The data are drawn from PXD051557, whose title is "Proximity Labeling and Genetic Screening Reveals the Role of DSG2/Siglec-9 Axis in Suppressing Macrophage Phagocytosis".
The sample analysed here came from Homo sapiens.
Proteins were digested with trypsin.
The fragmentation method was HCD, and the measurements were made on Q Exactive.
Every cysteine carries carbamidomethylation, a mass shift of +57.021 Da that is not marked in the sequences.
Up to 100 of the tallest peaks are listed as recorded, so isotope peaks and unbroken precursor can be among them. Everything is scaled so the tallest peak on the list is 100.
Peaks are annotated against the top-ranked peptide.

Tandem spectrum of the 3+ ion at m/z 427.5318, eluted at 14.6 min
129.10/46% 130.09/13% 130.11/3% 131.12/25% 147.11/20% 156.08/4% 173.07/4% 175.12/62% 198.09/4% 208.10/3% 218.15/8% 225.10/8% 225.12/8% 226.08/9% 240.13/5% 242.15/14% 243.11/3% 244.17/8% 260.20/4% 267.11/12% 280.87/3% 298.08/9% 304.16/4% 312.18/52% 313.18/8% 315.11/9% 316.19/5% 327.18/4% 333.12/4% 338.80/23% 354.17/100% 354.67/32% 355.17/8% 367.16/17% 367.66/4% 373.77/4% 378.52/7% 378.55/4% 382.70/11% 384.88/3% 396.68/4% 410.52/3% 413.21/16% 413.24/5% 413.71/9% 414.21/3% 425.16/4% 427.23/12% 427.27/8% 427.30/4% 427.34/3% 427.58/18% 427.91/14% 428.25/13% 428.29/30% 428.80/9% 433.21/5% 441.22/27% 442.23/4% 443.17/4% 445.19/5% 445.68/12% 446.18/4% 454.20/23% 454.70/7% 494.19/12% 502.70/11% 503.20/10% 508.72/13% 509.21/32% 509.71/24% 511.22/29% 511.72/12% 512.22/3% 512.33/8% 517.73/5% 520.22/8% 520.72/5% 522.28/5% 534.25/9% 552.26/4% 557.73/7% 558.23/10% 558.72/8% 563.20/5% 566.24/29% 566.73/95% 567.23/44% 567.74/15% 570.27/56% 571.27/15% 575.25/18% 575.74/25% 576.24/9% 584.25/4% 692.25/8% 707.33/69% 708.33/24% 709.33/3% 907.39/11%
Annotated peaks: 175.12 (y1), 225.12 (b2-NH3), 242.15 (b2), 243.11 (int. QN), 267.11 (int. HE), 312.18 (y2), 313.18 (y2 isotope), 333.12 (int. NW[Dioxidation]), 354.17 (y5++), 354.67 (y5++ isotope), 355.17 (y5++ 2nd isotope), 441.22 (y3), 442.23 (y3 isotope), 454.20 (y6-H2O++), 454.70 (y6-H2O++ isotope), 511.22 (y7-H2O++), 511.72 (y7-H2O++ isotope), 512.22 (y7-H2O++ 2nd isotope), 520.22 (y7++), 520.72 (y7++ isotope), 552.26 (y4-H2O), 570.27 (y4), 571.27 (y4 isotope), 575.25 (y8-H2O++), 575.74 (y8-NH3++), 576.24 (y8-NH3++ isotope), 584.25 (y8++), 707.33 (y5), 708.33 (y5 isotope), 709.33 (y5 2nd isotope), 907.39 (y6-H2O)
Putative peptide: IQNW[Dioxidation]HEEHR
Reliability: 90%
Elemental formula: C54H77N19O18
Calculated mass: 1279.5694 Da
Precursor mass error: +3.3 ppm
Explained intensity: 45%
Bond coverage: 7 of 8
From protein: Radixin (RDX, P35241)
Residues: 172-180
Taxon: Homo sapiens
Residues the ladder does not order: N3-W4